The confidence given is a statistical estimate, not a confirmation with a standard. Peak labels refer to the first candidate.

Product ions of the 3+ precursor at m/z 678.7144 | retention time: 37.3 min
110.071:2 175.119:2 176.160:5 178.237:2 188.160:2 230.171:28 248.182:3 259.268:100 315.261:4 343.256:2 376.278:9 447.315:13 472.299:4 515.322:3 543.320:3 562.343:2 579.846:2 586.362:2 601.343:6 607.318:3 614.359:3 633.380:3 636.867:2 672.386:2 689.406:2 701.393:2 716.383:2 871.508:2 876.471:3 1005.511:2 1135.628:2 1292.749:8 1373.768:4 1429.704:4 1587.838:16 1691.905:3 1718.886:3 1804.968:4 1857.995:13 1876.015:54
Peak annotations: 376.28 [y1 +K(tmt)], 447.32 [y2 +A], 562.34 [y3 +D], 633.38 [y4 +A], 876.47 [y6 +NE], 1005.51 [y7 +E], 1691.91 [y11], 343.26 [b1 +(tmt)-L], 472.30 [b2 +E], 601.34 [b3 +E], 672.39 [b4 +A], 515.32 [b5^2 +K(tmt)], 579.85 [b6^2 +E], 636.87 [b7^2 +N], 701.39 [b8^2 +E], 1587.84 [b10 +AD], 315.26 [a1], 230.17 [whole tag]
Putative IDs:
#1 (tmt)-LEEAK(tmt)ENEADAK(tmt): 0.99
Mods: a TMT 6/10/11-plex tag on the N-terminus, a TMT 6/10/11-plex tag on K5 and a TMT 6/10/11-plex tag on K12
Elemental formula: C79[13C]12H151N18[15N]3O30
Matched intensity: 32%
Backbone bonds with an ion: 11 of 11
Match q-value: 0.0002
Organism: Bacillus subtilis
Observed mass: 2033.121 Da

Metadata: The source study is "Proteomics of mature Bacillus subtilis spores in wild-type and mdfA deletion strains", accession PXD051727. The origin of the sample is Bacillus subtilis PY79. Proteolysis: trypsin. The mass spectrometer was Orbitrap Fusion.